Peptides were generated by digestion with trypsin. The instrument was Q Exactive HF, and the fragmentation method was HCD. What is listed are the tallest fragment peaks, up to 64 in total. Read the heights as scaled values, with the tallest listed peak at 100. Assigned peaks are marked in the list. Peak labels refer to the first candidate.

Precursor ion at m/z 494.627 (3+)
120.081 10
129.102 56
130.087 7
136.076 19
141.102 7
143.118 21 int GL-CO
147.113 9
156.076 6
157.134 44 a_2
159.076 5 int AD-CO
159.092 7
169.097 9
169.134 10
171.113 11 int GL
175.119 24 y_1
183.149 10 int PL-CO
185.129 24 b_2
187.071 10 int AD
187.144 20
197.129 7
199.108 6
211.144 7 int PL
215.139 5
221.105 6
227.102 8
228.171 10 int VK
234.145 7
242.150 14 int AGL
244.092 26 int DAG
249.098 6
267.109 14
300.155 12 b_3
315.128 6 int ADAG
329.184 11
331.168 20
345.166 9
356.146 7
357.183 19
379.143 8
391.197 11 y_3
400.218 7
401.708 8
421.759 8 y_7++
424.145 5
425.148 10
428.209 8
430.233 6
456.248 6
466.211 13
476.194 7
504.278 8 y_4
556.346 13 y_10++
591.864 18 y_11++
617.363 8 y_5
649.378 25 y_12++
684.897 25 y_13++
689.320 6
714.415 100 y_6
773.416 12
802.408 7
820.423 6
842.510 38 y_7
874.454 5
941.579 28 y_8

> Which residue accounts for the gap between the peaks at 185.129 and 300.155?
The separation is 115.026, consistent with aspartate (D) at residue mass 115.027.

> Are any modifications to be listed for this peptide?
No, none to report.

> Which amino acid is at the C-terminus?
Arginine (R)

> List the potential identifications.
LADAGLVKPLISER
Posterior probability: 99%
Lower-ranked matches: none found

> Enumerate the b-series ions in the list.
b2 and b3.

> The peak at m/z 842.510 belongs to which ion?
You are looking at y_7 at m/z 842.510, which corresponds to the last 7 residues (KPLISER), charge 1+.

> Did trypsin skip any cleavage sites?
Missed sites: 0.

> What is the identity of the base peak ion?
m/z 714.415 is assigned as y_6, that is, the last 6 residues (PLISER), charge 1+.